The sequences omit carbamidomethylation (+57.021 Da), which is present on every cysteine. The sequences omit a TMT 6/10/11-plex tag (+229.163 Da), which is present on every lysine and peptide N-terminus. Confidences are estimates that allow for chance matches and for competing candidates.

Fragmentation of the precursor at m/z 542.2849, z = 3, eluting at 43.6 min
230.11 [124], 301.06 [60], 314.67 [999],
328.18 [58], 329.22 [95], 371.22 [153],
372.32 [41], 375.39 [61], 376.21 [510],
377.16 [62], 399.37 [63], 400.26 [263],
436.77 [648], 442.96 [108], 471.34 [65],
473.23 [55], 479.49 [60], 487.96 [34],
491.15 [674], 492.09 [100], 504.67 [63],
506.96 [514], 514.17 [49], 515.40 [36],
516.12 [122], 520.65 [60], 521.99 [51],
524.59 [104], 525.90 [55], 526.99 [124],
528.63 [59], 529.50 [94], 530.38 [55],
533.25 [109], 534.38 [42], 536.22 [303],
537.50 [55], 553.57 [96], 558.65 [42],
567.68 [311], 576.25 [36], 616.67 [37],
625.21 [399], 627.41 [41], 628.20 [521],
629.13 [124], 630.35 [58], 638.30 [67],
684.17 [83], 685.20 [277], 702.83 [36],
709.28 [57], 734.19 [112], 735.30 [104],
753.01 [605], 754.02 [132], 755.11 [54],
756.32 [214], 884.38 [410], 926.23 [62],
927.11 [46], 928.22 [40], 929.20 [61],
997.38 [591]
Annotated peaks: y1 = 376.21 | y2 = 491.15 | y3 = 628.20 | y3^2 = 314.67 | y4^2 = 371.22 | y5^2 = 436.77 | y7^2 = 529.50 | b4 = 638.30 | b6 = 884.38 | b6^2 = 442.96 | b7 = 997.38 | b8^2 = 567.68 | b9^2 = 625.21 | y2-H2O = 473.23 | precursor-H2O^3 = 536.22 | y2 isotope = 492.09 | y3 isotope = 629.13
Peptide call: SSYADMLHDK
Match confidence: 0.99
Chemical formula: C65[13C]8H115N15[15N]2O22S; Monoisotopic mass: 1623.8332 Da; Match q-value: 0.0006; From protein: Protein arginine N-methyltransferase 7 (Prmt7, Q922X9); Protein positions: 33-42; Neutral mass: 1623.833 Da

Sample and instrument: Sampled organism(s): Mus musculus. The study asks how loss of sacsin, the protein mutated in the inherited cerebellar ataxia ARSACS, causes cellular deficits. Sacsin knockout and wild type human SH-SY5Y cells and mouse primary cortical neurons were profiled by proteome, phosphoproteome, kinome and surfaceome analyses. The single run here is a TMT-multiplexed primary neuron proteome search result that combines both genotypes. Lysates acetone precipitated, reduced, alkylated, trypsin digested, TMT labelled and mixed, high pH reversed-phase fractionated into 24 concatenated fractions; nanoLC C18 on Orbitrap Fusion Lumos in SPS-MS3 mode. The proteins were cleaved with trypsin. Fragmentation was carried out by CID. Expect fragment mass errors of up to 0.5 m/z.